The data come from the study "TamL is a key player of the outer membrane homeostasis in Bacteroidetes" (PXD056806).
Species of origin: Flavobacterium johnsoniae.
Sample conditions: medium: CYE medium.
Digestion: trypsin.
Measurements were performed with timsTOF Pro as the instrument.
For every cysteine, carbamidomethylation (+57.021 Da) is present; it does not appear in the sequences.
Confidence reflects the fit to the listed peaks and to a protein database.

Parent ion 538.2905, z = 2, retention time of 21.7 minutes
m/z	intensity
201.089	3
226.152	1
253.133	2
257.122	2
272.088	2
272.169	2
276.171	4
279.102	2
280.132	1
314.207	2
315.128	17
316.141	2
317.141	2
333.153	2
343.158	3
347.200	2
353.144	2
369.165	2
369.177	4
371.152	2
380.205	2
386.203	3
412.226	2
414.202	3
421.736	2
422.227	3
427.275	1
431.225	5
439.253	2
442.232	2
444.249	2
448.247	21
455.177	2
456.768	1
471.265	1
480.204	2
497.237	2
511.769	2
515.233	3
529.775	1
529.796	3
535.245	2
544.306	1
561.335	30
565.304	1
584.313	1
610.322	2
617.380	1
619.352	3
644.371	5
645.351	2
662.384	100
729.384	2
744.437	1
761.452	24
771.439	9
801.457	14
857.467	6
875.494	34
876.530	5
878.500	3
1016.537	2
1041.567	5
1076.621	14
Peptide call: AENVTLTTAR (confident)
Modifications: none; Theoretical neutral mass: 1074.5669 Da; Precursor error: -0.5 ppm; Share of listed intensity explained: 69%; Protein: Lipoprotein (SAMN05444388_105153, A0A1M5NWZ3); Position in protein: 44-53; Precursor neutral mass: 1074.566 Da
Labelled peaks: y3 (347.200), y4 (448.247), y5 (561.335), y6 (662.384), y7 (761.452), y8 (875.494), b2 (201.089), b3 (315.128), b4 (414.202), b7 (729.384), y4-NH3 (431.225), y5-NH3 (544.306), y5-H2O(2+) (272.169), y6-H2O (644.371), y6-NH3 (645.351), y7-NH3 (744.437), y8-H2O (857.467), b5-H2O (497.237), b6-H2O (610.322), a4 (386.203), p-NH3(2+) (529.775), int. VTL (314.207)